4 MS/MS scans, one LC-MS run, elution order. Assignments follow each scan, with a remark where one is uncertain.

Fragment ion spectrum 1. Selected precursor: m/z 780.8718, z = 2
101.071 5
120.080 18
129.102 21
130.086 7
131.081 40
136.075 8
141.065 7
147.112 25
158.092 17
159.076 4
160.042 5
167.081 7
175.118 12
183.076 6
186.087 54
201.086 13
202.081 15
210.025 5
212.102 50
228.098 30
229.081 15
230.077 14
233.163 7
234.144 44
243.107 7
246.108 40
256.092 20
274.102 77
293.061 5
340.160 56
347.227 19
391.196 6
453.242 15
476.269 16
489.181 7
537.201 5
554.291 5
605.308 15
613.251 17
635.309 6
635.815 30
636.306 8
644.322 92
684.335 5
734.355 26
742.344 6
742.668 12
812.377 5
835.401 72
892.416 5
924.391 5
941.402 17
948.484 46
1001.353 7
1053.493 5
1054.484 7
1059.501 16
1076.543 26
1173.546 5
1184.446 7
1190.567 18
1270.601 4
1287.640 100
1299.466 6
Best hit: (+57.02)-TDPNQLTEEEISK (fairly confident, 85%)
Molecular formula: C64H105N17O28 | Intensity explained: 70% | Species: Dictyostelium discoideum
Fragment assignments:
101.071 5 Imm-Q
120.080 18 ?
129.102 21 y1-H2O
130.086 7 y1-NH3
131.081 40 a1
136.075 8 ?
141.065 7 ?
147.112 25 y1
158.092 17 ?
159.076 4 b1
160.042 5 ?
167.081 7 ?
175.118 12 ?
183.076 6 ?
186.087 54 ?
201.086 13 ?
202.081 15 ?
210.025 5 ?
212.102 50 int. PN
228.098 30 ?
229.081 15 ?
230.077 14 ?
233.163 7 ?
234.144 44 y2
243.107 7 int. NQ
246.108 40 a2
256.092 20 b2-H2O
274.102 77 b2
293.061 5 ?
340.160 56 int. PNQ
347.227 19 y3
391.196 6 ?
453.242 15 int. PNQL
476.269 16 y4
489.181 7 int. TEEE
537.201 5 ?
554.291 5 int. PNQLT
605.308 15 y5
613.251 17 b5
635.309 6 ?
635.815 30 y11-NH3^2+
636.306 8 ?
644.322 92 y11^2+
684.335 5 ?
734.355 26 y6
742.344 6 ?
742.668 12 ?
812.377 5 ?
835.401 72 y7
892.416 5 ?
924.391 5 ?
941.402 17 ?
948.484 46 y8
1001.353 7 ?
1053.493 5 ?
1054.484 7 ?
1059.501 16 ?
1076.543 26 y9
1173.546 5 ?
1184.446 7 ?
1190.567 18 ?
1270.601 4 y11-NH3
1287.640 100 y11
1299.466 6 ?

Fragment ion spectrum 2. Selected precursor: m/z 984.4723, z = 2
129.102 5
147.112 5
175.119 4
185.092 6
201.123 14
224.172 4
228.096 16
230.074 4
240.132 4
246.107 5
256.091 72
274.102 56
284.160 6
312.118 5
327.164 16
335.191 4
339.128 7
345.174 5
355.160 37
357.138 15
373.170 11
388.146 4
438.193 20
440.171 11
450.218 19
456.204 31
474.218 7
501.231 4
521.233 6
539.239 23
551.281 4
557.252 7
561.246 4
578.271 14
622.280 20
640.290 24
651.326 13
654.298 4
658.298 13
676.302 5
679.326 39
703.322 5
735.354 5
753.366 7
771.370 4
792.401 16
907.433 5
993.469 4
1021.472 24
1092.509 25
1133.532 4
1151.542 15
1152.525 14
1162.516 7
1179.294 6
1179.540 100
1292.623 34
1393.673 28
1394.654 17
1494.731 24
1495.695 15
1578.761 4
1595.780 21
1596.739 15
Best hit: DGTVTTTISANDITQS(+27.99)STK (tentative, 60%) / DGTVTTTISANDITQSS(+27.99)TK (doubtful, 20%) / DGTVTTTISANDITQSST(+27.99)K (doubtful, 10%)
Species: Dictyostelium discoideum
Fragment assignments (best match):
129.102 5 y1-H2O
147.112 5 y1
175.119 4 ?
185.092 6 ?
201.123 14 int. TV
224.172 4 ?
228.096 16 ?
230.074 4 int. ND
240.132 4 ?
246.107 5 a3
256.091 72 b3-H2O
274.102 56 b3
284.160 6 ?
312.118 5 ?
327.164 16 ?
335.191 4 y3
339.128 7 ?
345.174 5 a4
355.160 37 b4-H2O
357.138 15 ?
373.170 11 b4
388.146 4 int. SAND
438.193 20 ?
440.171 11 ?
450.218 19 y4
456.204 31 b5-H2O
474.218 7 b5
501.231 4 ?
521.233 6 ?
539.239 23 ?
551.281 4 ?
557.252 7 b6-H2O
561.246 4 y5-NH3
578.271 14 y5
622.280 20 ?
640.290 24 ?
651.326 13 ?
654.298 4 ?
658.298 13 b7-H2O
676.302 5 b7
679.326 39 y6
703.322 5 ?
735.354 5 ?
753.366 7 ?
771.370 4 ?
792.401 16 y7
907.433 5 y8
993.469 4 ?
1021.472 24 y9
1092.509 25 y10
1133.532 4 ?
1151.542 15 ?
1152.525 14 ?
1162.516 7 y11-NH3
1179.294 6 ?
1179.540 100 y11
1292.623 34 y12
1393.673 28 y13
1394.654 17 ?
1494.731 24 y14
1495.695 15 ?
1578.761 4 y15-NH3
1595.780 21 y15
1596.739 15 ?

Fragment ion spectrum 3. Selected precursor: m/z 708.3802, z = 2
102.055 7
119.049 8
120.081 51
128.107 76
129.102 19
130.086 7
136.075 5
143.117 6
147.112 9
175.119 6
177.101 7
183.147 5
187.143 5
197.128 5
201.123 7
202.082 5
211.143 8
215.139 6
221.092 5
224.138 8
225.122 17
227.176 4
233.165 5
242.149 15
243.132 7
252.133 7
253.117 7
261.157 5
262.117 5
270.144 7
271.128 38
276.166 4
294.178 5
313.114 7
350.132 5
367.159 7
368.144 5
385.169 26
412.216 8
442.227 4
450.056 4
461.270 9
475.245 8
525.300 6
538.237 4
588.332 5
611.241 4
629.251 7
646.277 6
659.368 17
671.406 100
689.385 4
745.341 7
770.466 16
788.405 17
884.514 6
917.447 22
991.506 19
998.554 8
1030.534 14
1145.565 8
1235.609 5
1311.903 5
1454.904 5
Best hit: (+42.01)-IDFNNVPISNIK (leaning, 65%)
Fragment assignments:
102.055 7 ?
119.049 8 ?
120.081 51 Imm-F
128.107 76 a1
129.102 19 y1-H2O
130.086 7 y1-NH3
136.075 5 ?
143.117 6 ?
147.112 9 y1
175.119 6 ?
177.101 7 ?
183.147 5 int. PI-CO
187.143 5 ?
197.128 5 int. VP
201.123 7 int. IS
202.082 5 int. SN
211.143 8 int. PI
215.139 6 ?
221.092 5 ?
224.138 8 ?
225.122 17 ?
227.176 4 ?
233.165 5 ?
242.149 15 ?
243.132 7 a2
252.133 7 ?
253.117 7 b2-H2O
261.157 5 ?
262.117 5 int. FN
270.144 7 ?
271.128 38 b2
276.166 4 ?
294.178 5 ?
313.114 7 ?
350.132 5 ?
367.159 7 ?
368.144 5 ?
385.169 26 ?
412.216 8 int. PISN
442.227 4 ?
450.056 4 ?
461.270 9 y4
475.245 8 ?
525.300 6 int. PISNI
538.237 4 ?
588.332 5 ?
611.241 4 ?
629.251 7 b5-NH3
646.277 6 b5
659.368 17 ?
671.406 100 y6
689.385 4 ?
745.341 7 b6
770.466 16 y7
788.405 17 ?
884.514 6 y8
917.447 22 ?
991.506 19 ?
998.554 8 y9
1030.534 14 ?
1145.565 8 ?
1235.609 5 ?
1311.903 5 ?
1454.904 5 ?

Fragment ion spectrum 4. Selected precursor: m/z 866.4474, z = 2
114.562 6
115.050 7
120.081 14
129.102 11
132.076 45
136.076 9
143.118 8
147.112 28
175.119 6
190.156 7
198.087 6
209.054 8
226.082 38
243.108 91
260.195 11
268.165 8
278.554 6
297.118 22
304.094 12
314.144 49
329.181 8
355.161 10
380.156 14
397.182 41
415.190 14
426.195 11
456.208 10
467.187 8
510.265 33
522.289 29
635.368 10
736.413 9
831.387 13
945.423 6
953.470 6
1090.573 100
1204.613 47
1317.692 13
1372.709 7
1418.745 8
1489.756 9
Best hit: NQATLNPE(+14.02)NTIFDIK (fairly confident, 85%)
Molecular formula: C76H122N20O26 | Intensity explained: 75% | Species: Dictyostelium discoideum
Fragment assignments:
114.562 6 ?
115.050 7 ?
120.081 14 Imm-F
129.102 11 y1-H2O
132.076 45 ?
136.076 9 ?
143.118 8 ?
147.112 28 y1
175.119 6 ?
190.156 7 ?
198.087 6 ?
209.054 8 ?
226.082 38 b2-NH3
243.108 91 b2
260.195 11 y2
268.165 8 ?
278.554 6 ?
297.118 22 b3-NH3
304.094 12 ?
314.144 49 b3
329.181 8 int. TLN
355.161 10 int. NPE(+14.02)
380.156 14 ?
397.182 41 b4-H2O
415.190 14 b4
426.195 11 ?
456.208 10 int. PE(+14.02)NT
467.187 8 ?
510.265 33 b5-H2O
522.289 29 y4
635.368 10 y5
736.413 9 y6
831.387 13 ?
945.423 6 ?
953.470 6 ?
1090.573 100 y9
1204.613 47 y10
1317.692 13 y11
1372.709 7 ?
1418.745 8 y12
1489.756 9 ?

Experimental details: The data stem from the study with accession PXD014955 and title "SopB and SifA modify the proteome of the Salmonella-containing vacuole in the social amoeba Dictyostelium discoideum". The study covers Dictyostelium discoideum and Salmonella enterica subsp. enterica serovar Typhimurium str. 14028S. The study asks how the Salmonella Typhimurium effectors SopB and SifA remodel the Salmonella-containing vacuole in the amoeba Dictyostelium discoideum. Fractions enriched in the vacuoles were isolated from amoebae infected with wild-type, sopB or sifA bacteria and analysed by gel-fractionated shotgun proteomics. The sample: fraction: gel slice 4. The protease here was trypsin. Tandem mass spectra were obtained on Q Exactive by means of HCD fragmentation.